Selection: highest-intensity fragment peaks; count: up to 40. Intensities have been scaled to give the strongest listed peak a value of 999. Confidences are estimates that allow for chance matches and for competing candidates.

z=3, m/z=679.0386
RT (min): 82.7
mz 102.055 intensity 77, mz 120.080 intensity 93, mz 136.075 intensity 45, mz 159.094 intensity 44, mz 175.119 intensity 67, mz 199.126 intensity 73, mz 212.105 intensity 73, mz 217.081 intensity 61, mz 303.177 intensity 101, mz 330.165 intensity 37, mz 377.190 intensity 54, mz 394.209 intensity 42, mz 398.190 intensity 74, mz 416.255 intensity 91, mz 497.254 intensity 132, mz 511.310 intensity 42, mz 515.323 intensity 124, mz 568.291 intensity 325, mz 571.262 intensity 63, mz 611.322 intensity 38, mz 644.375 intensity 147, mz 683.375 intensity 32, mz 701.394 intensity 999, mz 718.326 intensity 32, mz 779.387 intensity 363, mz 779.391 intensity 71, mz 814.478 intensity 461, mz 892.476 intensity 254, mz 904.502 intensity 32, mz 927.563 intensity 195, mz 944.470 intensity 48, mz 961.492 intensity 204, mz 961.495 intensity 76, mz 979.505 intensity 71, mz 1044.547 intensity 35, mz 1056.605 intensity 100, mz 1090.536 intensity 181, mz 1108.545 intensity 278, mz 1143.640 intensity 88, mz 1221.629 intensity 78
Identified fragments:
102.055,imm(E)
175.119,y1
212.105,internal PN
217.081,internal SE
303.177,y3
330.165,internal LSE
398.190,b3
497.254,b4
568.291,b5
611.322,b11^2+
644.375,y6
701.394,y7
779.387,b7
814.478,y8
892.476,b8
927.563,y9
961.492,b9-H2O
979.505,b9
1044.547,b10-CH4SO
1056.605,y10
1090.536,b10-H2O
1108.545,b10
1143.640,y11
1221.629,b11
Proposed peptide: M[Oxidation]HLVAPNLSELIGEVIGAR
P(correct): 99%
Chemical formula: C89H151N25O27S; Calculated mass: 2034.0932 Da; Precursor mass error: +0.4 ppm; Matched intensity: 82%; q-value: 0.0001; Observed mass: 2034.094 Da; Residues whose order the peaks leave open: M1-L3, P6-N7, E14-I16, G17-A18

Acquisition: Digestion enzyme: trypsin.